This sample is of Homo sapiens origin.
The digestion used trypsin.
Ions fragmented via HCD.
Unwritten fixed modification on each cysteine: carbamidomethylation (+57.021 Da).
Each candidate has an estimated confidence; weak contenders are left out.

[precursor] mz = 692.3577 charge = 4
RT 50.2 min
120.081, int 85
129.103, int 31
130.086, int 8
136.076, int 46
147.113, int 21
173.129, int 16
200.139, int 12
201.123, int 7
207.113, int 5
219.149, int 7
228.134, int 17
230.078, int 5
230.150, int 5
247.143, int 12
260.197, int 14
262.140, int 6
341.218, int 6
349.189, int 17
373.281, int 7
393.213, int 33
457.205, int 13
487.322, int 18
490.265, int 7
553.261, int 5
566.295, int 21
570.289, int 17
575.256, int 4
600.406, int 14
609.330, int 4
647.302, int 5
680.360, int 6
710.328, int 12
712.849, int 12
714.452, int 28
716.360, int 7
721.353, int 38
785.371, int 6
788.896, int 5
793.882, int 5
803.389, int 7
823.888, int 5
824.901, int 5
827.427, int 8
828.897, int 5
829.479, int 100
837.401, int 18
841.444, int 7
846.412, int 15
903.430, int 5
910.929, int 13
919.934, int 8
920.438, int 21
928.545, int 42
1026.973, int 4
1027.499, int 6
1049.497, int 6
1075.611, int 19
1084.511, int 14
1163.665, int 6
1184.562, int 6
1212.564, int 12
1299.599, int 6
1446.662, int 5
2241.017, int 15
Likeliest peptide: KTYPPENKPGQSNYSFVDNLNLLK (confidence 0.99)
Mods: none | Formula: C125H192N32O39 | Calculated mass: 2765.4024 Da | Mass error: -0.3 ppm | Taxon: Homo sapiens | Neutral mass: 2765.402 Da | Residues the ladder does not order: K1-T2, P5-E6, N7-N13, Y14-S15
Assigned peaks:
120.081, int 85 [imm. F]
129.103, int 31 [y1-H2O]
130.086, int 8 [y1-NH3]
136.076, int 46 [imm. Y]
147.113, int 21 [y1]
173.129, int 16 [n/a]
200.139, int 12 [internal NL-CO]
201.123, int 7 [n/a]
207.113, int 5 [n/a]
219.149, int 7 [internal FV-CO]
228.134, int 17 [internal NL]
230.078, int 5 [internal DN]
230.150, int 5 [b2]
247.143, int 12 [internal FV]
260.197, int 14 [y2]
262.140, int 6 [n/a]
341.218, int 6 [internal LNL]
349.189, int 17 [n/a]
373.281, int 7 [y3]
393.213, int 33 [b3]
457.205, int 13 [internal DNLN]
487.322, int 18 [y4]
490.265, int 7 [b4]
553.261, int 5 [n/a]
566.295, int 21 [internal PPENK]
570.289, int 17 [b5-NH3]
575.256, int 4 [n/a]
600.406, int 14 [y5]
609.330, int 4 [n/a]
647.302, int 5 [n/a]
680.360, int 6 [n/a]
710.328, int 12 [n/a]
712.849, int 12 [b13-NH3++]
714.452, int 28 [y6]
716.360, int 7 [b6]
721.353, int 38 [b13++]
785.371, int 6 [n/a]
788.896, int 5 [n/a]
793.882, int 5 [b14-H2O++]
803.389, int 7 [n/a]
823.888, int 5 [n/a]
824.901, int 5 [n/a]
827.427, int 8 [n/a]
828.897, int 5 [n/a]
829.479, int 100 [y7]
837.401, int 18 [b15-H2O++]
841.444, int 7 [n/a]
846.412, int 15 [b15++]
903.430, int 5 [n/a]
910.929, int 13 [b16-H2O++]
919.934, int 8 [b16++]
920.438, int 21 [n/a]
928.545, int 42 [y8]
1026.973, int 4 [b18++]
1027.499, int 6 [n/a]
1049.497, int 6 [n/a]
1075.611, int 19 [y9]
1084.511, int 14 [n/a]
1163.665, int 6 [n/a]
1184.562, int 6 [n/a]
1212.564, int 12 [n/a]
1299.599, int 6 [n/a]
1446.662, int 5 [n/a]
2241.017, int 15 [n/a]